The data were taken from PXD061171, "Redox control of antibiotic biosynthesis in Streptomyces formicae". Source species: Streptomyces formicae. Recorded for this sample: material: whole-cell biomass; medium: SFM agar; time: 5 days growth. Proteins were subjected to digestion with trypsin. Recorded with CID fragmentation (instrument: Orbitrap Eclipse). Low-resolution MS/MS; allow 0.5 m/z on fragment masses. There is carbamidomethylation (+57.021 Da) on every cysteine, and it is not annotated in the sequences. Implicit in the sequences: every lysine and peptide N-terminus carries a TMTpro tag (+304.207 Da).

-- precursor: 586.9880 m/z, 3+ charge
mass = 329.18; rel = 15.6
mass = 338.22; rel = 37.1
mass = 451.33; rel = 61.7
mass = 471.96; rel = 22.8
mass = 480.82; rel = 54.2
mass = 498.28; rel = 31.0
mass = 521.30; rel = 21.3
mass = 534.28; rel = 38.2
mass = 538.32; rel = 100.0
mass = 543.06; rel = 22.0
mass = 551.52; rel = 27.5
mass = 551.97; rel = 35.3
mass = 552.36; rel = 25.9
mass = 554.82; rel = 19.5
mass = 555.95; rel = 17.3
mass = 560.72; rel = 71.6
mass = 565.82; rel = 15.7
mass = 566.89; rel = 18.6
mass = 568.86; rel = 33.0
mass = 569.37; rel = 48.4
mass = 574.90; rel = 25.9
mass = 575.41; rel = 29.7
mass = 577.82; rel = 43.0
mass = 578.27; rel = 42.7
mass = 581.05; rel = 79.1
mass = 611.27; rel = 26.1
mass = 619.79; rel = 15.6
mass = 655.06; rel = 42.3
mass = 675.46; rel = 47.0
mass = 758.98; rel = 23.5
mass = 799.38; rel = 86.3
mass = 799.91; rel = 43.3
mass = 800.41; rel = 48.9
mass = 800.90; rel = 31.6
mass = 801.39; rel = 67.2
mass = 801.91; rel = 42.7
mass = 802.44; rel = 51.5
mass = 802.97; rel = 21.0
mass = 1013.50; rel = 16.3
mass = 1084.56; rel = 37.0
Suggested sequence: TDYDLTAHSK (prob. 0.99)
Matched intensity: 46% | Protein: Glycine--tRNA ligase (glyQS, A0A291Q815) | Location: 289-298 | Protein's organism: Streptomyces formicae | Observed mass: 1757.942 Da | Order not fixed by the main ion series: T1-D2, Y3-D4, L5-T6
What each peak is:
m/z 338.22: y3++
m/z 451.33: y1
m/z 471.96: y6-H2O++
m/z 480.82: y6++
m/z 498.28: b6-H2O++
m/z 521.30: b2
m/z 538.32: y2
m/z 543.06: b7++
m/z 581.05: precursor-H2O+++
m/z 611.27: b8++
m/z 619.79: y8++
m/z 655.06: b9++
m/z 675.46: y3
m/z 799.38: b4
m/z 1013.50: b6
m/z 1084.56: b7